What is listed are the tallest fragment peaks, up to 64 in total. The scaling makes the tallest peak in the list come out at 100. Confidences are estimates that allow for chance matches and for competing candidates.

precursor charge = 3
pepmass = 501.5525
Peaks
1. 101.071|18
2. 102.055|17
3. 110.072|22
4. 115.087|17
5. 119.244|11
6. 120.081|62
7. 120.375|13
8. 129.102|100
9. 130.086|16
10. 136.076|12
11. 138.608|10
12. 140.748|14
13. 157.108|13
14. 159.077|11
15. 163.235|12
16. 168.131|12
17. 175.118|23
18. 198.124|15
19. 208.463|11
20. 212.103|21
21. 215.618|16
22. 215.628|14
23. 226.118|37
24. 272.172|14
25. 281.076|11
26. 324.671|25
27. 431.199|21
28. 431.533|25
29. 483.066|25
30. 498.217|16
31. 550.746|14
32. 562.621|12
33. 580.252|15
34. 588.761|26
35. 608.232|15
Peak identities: no ion series assigned
Proposed sequence: no confident match
Measured neutral mass: 1501.636 Da

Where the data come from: Sample from Homo sapiens. Conditions of this sample: material: cultured cells (cell line). Note that the instrument was Q Exactive HF.